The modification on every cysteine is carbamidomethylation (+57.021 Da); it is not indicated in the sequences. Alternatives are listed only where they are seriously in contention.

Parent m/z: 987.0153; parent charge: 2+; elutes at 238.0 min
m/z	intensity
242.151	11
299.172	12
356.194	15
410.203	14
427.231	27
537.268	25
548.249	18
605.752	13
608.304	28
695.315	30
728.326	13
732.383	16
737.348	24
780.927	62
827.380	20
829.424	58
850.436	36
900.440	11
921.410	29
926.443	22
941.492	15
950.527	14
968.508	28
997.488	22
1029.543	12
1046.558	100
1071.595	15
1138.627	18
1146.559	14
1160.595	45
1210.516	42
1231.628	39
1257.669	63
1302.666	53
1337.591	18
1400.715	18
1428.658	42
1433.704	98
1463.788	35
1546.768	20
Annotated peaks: 537.268 (y5), 608.304 (y6 +A), 737.348 (y7 +E), 850.436 (y8 +L), 1046.558 (y10 +PV), 1160.595 (y11 +N), 1231.628 (y12 +A), 1302.666 (y13 +A), 1433.704 (y14 +M), 242.151 (b2 +IQ), 356.194 (b3 +N), 427.231 (b4 +A), 410.203 (b4-NH3), 299.172 (NAI internal)
First choice: IQNAIMAANPVLEAFGN[Deamidated]AK (prob. 85%)
Mods: deamidation on N17 | Elemental formula: C87H141N23O27S | Calculated mass: 1972.0088 Da | Error: +3.7 ppm | Intensity explained: 44%

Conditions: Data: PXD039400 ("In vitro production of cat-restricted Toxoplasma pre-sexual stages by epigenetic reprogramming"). The study's record names Homo sapiens and Toxoplasma gondii RH. Sample conditions: strain: RH AP2XII-1 mAID / AP2XI-2 mAID; material: infected human foreskin fibroblast cells; genotype: AP2XII-1 and AP2XI-2 conditional double knockdown (auxin-inducible degron); treatment: indole-3-acetic acid (AP2 depletion); time: 48 h; medium: DMEM with 10% fetal bovine serum. Proteins were subjected to digestion with trypsin. For these measurements the instrument was Q Exactive HF.